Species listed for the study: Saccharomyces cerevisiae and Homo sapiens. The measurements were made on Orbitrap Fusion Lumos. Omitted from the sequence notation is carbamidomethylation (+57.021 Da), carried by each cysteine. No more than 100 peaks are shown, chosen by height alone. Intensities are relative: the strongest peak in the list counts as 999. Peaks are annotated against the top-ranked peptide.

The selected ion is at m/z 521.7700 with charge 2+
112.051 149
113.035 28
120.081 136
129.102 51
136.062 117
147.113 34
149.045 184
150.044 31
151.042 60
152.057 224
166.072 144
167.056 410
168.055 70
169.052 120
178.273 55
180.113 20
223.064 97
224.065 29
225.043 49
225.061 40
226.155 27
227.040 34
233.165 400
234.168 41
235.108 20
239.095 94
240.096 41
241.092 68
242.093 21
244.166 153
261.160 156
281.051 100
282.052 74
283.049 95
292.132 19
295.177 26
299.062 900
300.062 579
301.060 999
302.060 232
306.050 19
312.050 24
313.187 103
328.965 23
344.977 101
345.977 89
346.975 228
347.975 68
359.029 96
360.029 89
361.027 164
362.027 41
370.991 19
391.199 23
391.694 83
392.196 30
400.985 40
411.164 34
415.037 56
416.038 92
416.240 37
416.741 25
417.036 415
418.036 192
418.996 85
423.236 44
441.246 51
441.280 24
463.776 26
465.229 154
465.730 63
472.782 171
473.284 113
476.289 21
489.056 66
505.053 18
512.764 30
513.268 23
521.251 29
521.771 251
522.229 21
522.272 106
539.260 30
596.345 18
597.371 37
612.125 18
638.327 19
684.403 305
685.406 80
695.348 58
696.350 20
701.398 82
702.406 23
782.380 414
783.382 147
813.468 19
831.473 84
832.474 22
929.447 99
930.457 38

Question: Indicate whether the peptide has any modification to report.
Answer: Yes, namely phosphorylation on S7.

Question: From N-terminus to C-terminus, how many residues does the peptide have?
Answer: Number of residues: 9.

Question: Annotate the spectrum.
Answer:
147.113 y1 +K
244.166 y2 +P
411.164 y3 +S(ph)
539.260 y4 +K
638.327 y5 +V
695.348 y6 +G
782.380 y7 +S
391.694 y7(2+)
929.447 y8 +F
465.229 y8(2+)
261.160 b2 +IF
129.102 y1-H2O
226.155 y2-H2O
313.187 y3-H3PO4
441.280 y4-H3PO4
521.251 y4-H2O
597.371 y6-H3PO4
684.403 y7-H3PO4
831.473 y8-H3PO4
416.240 y8-H3PO4(2+)
701.398 b7-H3PO4
233.165 a2
472.782 precursor-H3PO4(2+)
512.764 precursor-H2O(2+)
521.771 precursor(2+)
292.132 internal-FSG
391.199 internal-FSGV
120.081 F immonium
234.168 a2 isotope
392.196 y7(2+) isotope
416.741 y8-H3PO4(2+) isotope
465.730 y8(2+) isotope
473.284 precursor-H3PO4(2+) isotope
513.268 precursor-H2O(2+) isotope
522.272 precursor(2+) isotope
685.406 y7-H3PO4 isotope
696.350 y6 isotope
702.406 b7-H3PO4 isotope
783.382 y7 isotope
832.474 y8-H3PO4 isotope
930.457 y8 isotope

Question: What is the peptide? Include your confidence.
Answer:
* IFSGVKS(ph)PK | confident

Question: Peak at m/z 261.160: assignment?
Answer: The peak at m/z 261.160 is the ion b2, which here means the first 2 residues (IF), charge 1+.

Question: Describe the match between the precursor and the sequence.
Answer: The calculated m/z equals 521.7703; accordingly, the error equals -0.5 ppm.

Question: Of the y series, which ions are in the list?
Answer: y1, y2, y3, y4, y5, y6, y7 and y8.